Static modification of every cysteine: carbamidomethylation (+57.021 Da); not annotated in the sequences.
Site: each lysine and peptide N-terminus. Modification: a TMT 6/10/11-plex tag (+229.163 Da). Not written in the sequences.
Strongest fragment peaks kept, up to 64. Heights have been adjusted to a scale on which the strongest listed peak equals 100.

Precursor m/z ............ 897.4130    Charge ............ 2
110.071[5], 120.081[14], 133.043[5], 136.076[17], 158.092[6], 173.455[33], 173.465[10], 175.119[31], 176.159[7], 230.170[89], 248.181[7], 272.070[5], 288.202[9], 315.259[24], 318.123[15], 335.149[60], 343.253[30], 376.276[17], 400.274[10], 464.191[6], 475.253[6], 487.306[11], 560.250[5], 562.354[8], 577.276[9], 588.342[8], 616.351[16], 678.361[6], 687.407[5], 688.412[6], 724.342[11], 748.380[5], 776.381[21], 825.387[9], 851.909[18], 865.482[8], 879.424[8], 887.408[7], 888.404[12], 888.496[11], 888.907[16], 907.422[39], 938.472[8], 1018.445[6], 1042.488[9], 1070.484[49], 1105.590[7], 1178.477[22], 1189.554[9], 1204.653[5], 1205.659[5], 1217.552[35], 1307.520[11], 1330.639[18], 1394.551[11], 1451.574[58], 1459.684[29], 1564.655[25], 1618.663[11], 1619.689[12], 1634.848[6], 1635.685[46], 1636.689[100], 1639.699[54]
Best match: LGSECMYFLECR (99%)
Formula: C74[13C]4H121N18[15N]O23S3 | Calculated mass: 1792.8149 Da | Bonds covered: 11 of 11 | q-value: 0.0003 | Taxon: Homo sapiens | Order not shown by the fragments: none
Assignments: y1 175.119, y2 335.149, y3 464.191, y4 577.276, y5 724.342, y6 887.408, y7 1018.445, y8 1178.477, y9 1307.520, y10 1394.551, y11 1451.574, b1 343.253, b2 400.274, b3 487.306, b4 616.351, b5 776.381, b6 907.422, b7 1070.484, b8 1217.552, b9 1330.639, b10 1459.684, y1-NH3 158.092, y2-NH3 318.123, y4-NH3 560.250, a1 315.259, a5 748.380, a6 879.424, a7 1042.488, a8 1189.554, prec-H2O 2+ 888.404, prec-NH3 2+ 888.907, F immonium 120.081, C(cam) immonium 133.043, Y immonium 136.076, tag ion 230.170

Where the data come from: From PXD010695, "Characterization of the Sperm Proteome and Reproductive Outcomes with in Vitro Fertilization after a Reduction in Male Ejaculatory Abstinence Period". The biological source of the sample is Homo sapiens. Sample details: material: sperm from semen; clinical group: normal. Digestion enzyme: trypsin. Fragment spectra were generated by HCD and measured on Orbitrap Fusion.